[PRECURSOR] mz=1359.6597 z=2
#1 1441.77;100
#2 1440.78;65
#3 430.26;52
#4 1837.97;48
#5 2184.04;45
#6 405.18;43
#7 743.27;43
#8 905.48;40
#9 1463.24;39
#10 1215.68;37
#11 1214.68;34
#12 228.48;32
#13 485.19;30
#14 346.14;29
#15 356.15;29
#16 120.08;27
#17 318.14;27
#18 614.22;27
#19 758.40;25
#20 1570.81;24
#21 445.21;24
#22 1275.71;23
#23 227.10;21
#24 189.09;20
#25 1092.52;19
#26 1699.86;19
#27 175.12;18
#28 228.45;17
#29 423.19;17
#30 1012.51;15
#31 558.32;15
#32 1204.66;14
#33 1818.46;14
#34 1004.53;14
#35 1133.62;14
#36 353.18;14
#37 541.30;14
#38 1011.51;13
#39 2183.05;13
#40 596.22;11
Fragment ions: 430.26 is y4 | 558.32 is y5 +Q | 758.40 is y7 +AE | 905.48 is y8 +F | 1004.53 is y9 +V | 1214.68 is y11 +PL | 1440.78 is y13 +PE | 2183.05 is y19 | 189.09 is b2 +ST | 423.19 is b4 +FS | 541.30 is y5-NH3 | 318.14 is b3-H2O | 405.18 is b4-H2O | 356.15 is internal-PEE | 485.19 is internal-PEEE | 743.27 is internal-PEEEEE | 120.08 is immonium F | 1215.68 is y11 isotope
Proposed peptides: {"STFSLPEEEEEPEPLVFAEQPSVK": "90%"}
Formula: C122H184N26O44 | Bonds covered: 10 of 23 | Source protein: E3 ubiquitin-protein ligase TRAF7 (TRAF7, Q6Q0C0) | Neutral mass: 2717.305 Da

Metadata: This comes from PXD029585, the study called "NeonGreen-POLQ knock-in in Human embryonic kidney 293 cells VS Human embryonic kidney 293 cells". The sample derives from Homo sapiens. The sample: strain: HEK-293T; material: nuclear extract; extract: mNeonGreen-Trap immunoprecipitation. The peptides come from proteins digested with trypsin. Instrument = Orbitrap Exploris 480; fragmentation = HCD.